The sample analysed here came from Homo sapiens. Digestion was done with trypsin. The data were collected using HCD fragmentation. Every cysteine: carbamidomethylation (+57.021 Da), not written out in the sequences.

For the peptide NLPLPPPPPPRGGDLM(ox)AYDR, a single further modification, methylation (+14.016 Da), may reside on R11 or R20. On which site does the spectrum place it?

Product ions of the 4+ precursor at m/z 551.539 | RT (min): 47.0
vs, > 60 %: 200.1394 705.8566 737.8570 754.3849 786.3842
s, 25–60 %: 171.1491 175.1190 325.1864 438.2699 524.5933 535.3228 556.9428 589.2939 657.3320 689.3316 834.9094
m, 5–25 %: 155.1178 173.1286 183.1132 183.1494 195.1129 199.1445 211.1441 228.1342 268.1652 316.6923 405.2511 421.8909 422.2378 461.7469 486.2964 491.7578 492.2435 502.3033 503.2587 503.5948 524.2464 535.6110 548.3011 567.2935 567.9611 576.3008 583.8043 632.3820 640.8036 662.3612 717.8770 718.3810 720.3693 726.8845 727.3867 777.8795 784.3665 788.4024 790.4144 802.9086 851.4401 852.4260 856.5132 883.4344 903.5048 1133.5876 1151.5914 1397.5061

Modification site R11, peptide NLPLPPPPPPR(me)GGDLM(ox)AYDR. Take y1 at 175.1190, y4 at 524.2464 and y6 at 784.3665: this evidence fits R11 and not R20.

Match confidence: 99%
Annotated peaks: {"175.1190": "y1", "183.1494": "int(LP-CO)", "195.1129": "int(PP)", "200.1394": "a2", "211.1441": "int(LP)", "228.1342": "b2", "325.1864": "b3", "405.2511": "int(PLPP)", "438.2699": "b4", "492.2435": "y13^3", "502.3033": "int(PLPPP)", "524.2464": "y4", "524.5933": "y14^3", "535.3228": "b5", "556.9428": "y15^3", "589.2939": "y16^3", "632.3820": "b6", "640.8036": "y11^2", "657.3320": "y12-CH4SO^2", "689.3316": "y12^2", "705.8566": "y13-CH4SO^2", "720.3693": "y6-CH4SO", "737.8570": "y13^2", "754.3849": "y14-CH4SO^2", "784.3665": "y6", "786.3842": "y14^2", "802.9086": "y15-CH4SO^2", "834.9094": "y15^2", "851.4401": "y16-CH4SO^2", "883.4344": "y16^2"}